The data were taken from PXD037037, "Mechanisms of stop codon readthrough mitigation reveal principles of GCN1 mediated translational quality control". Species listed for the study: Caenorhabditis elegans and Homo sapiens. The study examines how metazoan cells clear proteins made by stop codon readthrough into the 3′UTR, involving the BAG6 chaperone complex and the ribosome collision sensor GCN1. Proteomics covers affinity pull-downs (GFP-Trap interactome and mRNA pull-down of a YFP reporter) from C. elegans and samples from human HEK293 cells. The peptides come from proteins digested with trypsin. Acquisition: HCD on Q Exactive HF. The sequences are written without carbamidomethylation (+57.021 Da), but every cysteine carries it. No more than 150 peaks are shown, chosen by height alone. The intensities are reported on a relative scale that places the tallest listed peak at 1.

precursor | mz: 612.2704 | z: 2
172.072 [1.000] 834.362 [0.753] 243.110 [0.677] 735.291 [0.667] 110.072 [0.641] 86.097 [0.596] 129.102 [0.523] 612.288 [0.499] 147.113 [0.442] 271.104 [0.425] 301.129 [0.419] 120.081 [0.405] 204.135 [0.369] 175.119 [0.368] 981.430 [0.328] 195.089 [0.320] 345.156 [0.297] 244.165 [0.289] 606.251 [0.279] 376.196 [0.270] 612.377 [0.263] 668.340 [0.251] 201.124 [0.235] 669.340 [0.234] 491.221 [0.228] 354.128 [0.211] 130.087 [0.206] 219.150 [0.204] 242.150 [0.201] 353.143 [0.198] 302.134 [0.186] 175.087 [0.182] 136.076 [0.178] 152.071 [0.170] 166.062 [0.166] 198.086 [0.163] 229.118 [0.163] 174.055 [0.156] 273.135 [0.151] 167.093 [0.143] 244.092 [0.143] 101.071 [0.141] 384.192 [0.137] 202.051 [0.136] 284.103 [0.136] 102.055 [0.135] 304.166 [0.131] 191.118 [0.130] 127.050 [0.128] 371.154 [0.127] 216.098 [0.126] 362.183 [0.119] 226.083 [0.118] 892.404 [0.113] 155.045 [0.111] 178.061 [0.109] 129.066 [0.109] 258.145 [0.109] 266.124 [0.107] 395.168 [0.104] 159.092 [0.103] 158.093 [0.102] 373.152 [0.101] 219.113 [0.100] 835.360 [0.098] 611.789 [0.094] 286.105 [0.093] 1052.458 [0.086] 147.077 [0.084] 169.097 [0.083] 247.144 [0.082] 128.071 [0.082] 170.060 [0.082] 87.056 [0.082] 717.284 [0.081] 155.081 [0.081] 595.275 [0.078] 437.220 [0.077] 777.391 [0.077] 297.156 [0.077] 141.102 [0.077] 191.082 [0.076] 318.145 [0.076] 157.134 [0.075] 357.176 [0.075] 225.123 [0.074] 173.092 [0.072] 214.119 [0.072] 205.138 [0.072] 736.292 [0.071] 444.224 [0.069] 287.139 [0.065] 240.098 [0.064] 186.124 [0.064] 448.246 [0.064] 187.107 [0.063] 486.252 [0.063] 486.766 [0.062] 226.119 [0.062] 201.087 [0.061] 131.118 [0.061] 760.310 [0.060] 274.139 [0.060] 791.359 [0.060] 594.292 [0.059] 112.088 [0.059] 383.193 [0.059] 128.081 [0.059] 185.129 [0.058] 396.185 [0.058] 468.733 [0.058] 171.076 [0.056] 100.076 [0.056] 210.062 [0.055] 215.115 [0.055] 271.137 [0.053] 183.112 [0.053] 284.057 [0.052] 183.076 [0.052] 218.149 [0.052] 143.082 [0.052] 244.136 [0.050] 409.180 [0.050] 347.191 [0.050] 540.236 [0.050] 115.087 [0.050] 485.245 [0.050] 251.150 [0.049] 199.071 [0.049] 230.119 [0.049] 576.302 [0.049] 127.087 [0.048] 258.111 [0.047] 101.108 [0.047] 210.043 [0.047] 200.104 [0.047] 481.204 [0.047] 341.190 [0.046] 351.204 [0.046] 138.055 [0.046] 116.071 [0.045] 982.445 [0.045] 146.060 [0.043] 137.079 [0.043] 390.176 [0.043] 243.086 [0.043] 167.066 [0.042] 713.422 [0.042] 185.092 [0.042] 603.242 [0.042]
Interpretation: GNAFVEDDNSR
Probability: 99%
Runners-up: -
Elemental formula: C49H74N16O21
Calculated mass: 1222.5214 Da
Precursor error: +3.9 ppm
Intensity explained: 29%
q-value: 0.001
Neutral mass: 1222.526 Da
Order not shown by the fragments: G1-N2, N9-S10
Peaks accounted for:
175.119: y1+
376.196: y3+
491.221: y4+
606.251: y5+
735.291: y6+
834.362: y7+
981.430: y8+
1052.458: y9+
172.072: b2+
243.110: b3+
390.176: b4+
158.093: y1-NH3+
717.284: y6-H2O+
155.045: b2-NH3+
226.083: b3-NH3+
373.152: b4-NH3+
215.115: a3+
362.183: a4+
87.056: N immonium
102.055: E immonium
112.088: R-NH3 immonium
120.081: F immonium
736.292: y6+ isotope
835.360: y7+ isotope